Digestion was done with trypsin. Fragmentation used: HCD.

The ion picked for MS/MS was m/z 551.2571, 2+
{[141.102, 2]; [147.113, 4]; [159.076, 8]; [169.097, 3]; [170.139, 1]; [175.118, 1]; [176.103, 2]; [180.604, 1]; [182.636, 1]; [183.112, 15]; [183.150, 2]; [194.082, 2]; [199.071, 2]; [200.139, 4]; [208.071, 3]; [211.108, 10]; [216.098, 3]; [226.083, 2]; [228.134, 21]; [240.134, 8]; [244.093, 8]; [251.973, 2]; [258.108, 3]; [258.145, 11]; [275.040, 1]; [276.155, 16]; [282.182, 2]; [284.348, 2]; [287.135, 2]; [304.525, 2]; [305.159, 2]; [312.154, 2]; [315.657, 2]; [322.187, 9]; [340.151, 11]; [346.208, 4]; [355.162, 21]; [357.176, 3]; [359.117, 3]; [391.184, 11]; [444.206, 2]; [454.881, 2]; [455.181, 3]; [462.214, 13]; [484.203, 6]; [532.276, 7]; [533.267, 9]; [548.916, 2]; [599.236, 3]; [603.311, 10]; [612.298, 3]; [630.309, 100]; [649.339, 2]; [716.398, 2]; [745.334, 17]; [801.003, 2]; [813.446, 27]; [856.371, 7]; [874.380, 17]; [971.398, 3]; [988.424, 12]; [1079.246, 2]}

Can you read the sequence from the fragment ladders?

Given a precursor m/z of 551.2571 and a charge of 2+, the neutral mass equals 1100.500 Da.

y series | from C-terminus | start H2O + H+ (19.018):
y1 147.113: +128.095 = K
y2 276.155: +129.042 = E
y3 391.184: +115.029 = D
y4 462.214: +71.030 = A
y6 630.309: +168.095 = possibly A + P (order not shown)
y7 745.334: +115.025 = D
y8 874.380: +129.046 = E
y9 988.424: +114.044 = N
Subtracting the last y ion from MH+: 113.08 = L/I

b ions: N-terminus first, starting mass one proton (1.007):
b2 228.134: +227.127 = possibly A + R, or L/I + N, or Q + V (order not shown)
b3 357.176: +129.042 = E

From these steps alone: LNED[168.095 Da]ADEK. Leu and Ile weigh the same, so both are written L.

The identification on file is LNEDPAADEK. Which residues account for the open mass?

168.095 = PA (calculated 168.090)
Its calculated mass is 1100.499 Da, and the precursor gives 1100.500.

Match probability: 99%
Fragment matches: y1 (147.113); y2 (276.155); y3 (391.184); y4 (462.214); y6 (630.309); y6²⁺ (315.657); y7 (745.334); y8 (874.380); y9 (988.424); b2 (228.134); b3 (357.176); y2-H2O (258.145); y4-H2O (444.206); y6-H2O (612.298); y8-H2O (856.371); y9-NH3 (971.398); b2-NH3 (211.108); b3-NH3 (340.151); b4-NH3 (455.181); a2 (200.139); int(PA-CO) (141.102); int(PA) (169.097); int(NE-CO) (216.098); int(NE-H2O) (226.083); int(PAA) (240.134); int(NE) (244.093); int(AAD) (258.108); int(DPAA) (355.162); int(NED) (359.117); int(PAADE) (484.203)